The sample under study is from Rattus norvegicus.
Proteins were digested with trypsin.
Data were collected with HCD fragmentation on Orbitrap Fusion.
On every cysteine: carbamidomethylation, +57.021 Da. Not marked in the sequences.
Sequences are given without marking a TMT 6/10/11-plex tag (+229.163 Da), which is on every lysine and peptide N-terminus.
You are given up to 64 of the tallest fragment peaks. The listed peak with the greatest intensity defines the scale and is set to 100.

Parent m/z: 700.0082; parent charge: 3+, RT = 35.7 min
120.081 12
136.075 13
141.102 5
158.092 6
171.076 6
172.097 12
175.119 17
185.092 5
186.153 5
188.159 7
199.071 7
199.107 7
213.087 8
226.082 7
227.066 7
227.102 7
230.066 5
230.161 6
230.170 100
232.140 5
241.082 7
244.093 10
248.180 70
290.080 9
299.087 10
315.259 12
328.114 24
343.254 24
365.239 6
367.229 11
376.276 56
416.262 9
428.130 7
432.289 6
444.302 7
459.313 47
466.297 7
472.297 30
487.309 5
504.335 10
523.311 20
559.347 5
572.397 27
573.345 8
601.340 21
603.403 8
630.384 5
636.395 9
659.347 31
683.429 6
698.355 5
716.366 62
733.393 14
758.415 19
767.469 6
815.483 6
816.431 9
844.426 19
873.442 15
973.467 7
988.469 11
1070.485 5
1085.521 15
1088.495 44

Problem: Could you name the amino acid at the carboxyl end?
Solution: K, lysine.

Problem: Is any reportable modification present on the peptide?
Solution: Affirmative: oxidation on M12.

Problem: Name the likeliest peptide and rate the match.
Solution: LEEDQEDMNELM[Oxidation]K - very high, 99%

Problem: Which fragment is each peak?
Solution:
- y1, 376.276
- y2, 523.311
- y3, 636.395
- b1, 343.254
- b2, 472.297
- b3, 601.340
- b4, 716.366
- b5, 844.426
- b6, 973.467
- b7, 1088.495
- y2-64, 459.313
- y3-64, 572.397
- y5-64, 815.483
- b4-18, 698.355
- b7-18, 1070.485
- a1, 315.259
- a2, 444.302
- a3, 573.345
- a5, 816.431
- intact tag, 230.170

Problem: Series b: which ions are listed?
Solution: b1, b2, b3, b4, b5, b6 and b7.

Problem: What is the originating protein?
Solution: Unconventional myosin-XVIIIa (Myo18a, D3ZFD0), residues 1738 to 1750.

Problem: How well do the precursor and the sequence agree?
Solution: Theoretical m/z 700.0077; mass error +0.8 ppm.